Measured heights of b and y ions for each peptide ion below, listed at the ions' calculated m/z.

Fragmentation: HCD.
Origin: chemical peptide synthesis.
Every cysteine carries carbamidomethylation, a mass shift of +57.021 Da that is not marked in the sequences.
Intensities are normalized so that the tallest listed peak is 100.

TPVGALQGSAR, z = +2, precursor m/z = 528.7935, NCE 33
175.119 13 y_1
199.108 29 b_2
246.156 2 y_2
298.176 13 b_3
316.180 1 y_6^2
333.188 3 y_3
355.198 6 b_4
390.210 16 y_4
426.235 6 b_5
429.743 3 y_9^2
478.270 56 y_10^2
518.268 22 y_5
539.319 2 b_6
631.352 24 y_6
702.389 15 y_7
759.411 100 y_8
858.479 43 y_9
955.532 4 y_10

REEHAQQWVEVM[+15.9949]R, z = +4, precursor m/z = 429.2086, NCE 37
175.119 81 y_1
276.630 56 b_4^2
286.151 16 b_2
312.148 27 b_5^2
322.154 12 y_2
376.178 100 b_6^2
415.194 40 b_3
421.223 25 y_3
440.207 83 b_7^2
533.247 10 b_8^2
550.265 60 y_4
552.253 48 b_4
623.290 48 b_5
649.334 5 y_5
751.348 44 b_6
879.407 22 b_7

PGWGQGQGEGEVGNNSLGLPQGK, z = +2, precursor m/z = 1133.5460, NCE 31
147.113 2 y_1
155.081 2 b_2
204.134 10 y_2
332.193 5 y_3
341.161 4 b_3
398.182 5 b_4
429.246 100 y_4
526.241 7 b_5
542.330 6 y_5
583.262 2 b_6
599.351 15 y_6
711.321 7 b_7
712.435 3 y_7
768.342 2 b_8
799.467 4 y_8
897.385 7 b_9
913.510 2 y_9
954.406 2 b_10
1027.553 1 y_10
1056.509 1 y_21^2
1083.449 6 b_11
1182.517 7 b_12
1239.539 1 b_13
1312.686 1 y_13
1353.582 2 b_14
1369.707 5 y_14
1467.625 2 b_15
1498.750 1 y_15
1555.771 4 y_16
1724.762 1 b_18
1740.851 2 y_18
1837.846 3 b_19

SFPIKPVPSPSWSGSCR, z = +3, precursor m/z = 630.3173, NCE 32
175.119 16 y_1
235.108 26 b_2
283.621 3 y_5^2
332.160 8 b_3
335.150 3 y_2
376.661 3 y_6^2
422.182 8 y_3
445.245 2 b_4
468.703 54 y_8^2
479.203 53 y_4
512.219 5 y_9^2
560.746 13 y_10^2
566.235 100 y_5
573.340 4 b_5
658.806 3 y_12^2
722.854 28 y_13^2
752.314 52 y_6
769.461 10 b_7
779.396 3 y_14^2
827.922 27 y_15^2
839.346 52 y_7
936.399 43 y_8
953.545 8 b_9
1023.431 12 y_9
1120.484 37 y_10
1137.630 5 b_11
1219.552 3 y_11
1316.605 49 y_12